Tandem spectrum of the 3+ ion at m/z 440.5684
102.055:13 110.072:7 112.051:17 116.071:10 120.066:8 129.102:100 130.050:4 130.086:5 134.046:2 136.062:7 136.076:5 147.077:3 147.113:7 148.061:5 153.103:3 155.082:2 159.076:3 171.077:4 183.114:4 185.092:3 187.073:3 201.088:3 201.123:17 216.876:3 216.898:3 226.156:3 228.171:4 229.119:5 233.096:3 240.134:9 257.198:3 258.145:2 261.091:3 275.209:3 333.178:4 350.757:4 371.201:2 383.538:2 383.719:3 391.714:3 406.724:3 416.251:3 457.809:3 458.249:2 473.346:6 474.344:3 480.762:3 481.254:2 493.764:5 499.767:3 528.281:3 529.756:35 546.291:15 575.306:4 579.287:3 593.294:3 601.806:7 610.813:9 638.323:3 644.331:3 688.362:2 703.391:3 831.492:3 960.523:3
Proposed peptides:
* VEMEKKLEKGE: very high
Chemical formula: C56H98N14O20S
Calculated mass: 1318.6803 Da
Mass error: +2.4 ppm
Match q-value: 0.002
Observed mass: 1318.683 Da
Residues the ladder does not order: L7-E8, K9-G10
Assigned peaks:
  102.055 Imm-E
  130.050 y1-H2O
  148.061 y1
  187.073 y2-H2O
  201.123 a2
  229.119 b2
  333.178 y3
  416.251 y7++
  546.291 y9++
  575.306 y5
  601.806 y10-H2O++
  610.813 y10++
  703.391 y6
  831.492 y7
  960.523 y8

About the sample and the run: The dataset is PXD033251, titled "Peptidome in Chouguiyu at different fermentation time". Sample from Siniperca chuatsi. Recorded for this sample: material: fermented fish (Chouguiyu); treatment: spontaneous fermentation; time: 8 days fermentation; extract: peptide extract (0.01 M HCl, ethanol deproteinised). The peptides were analyzed without enzymatic digestion. Acquisition: HCD on Q Exactive HF.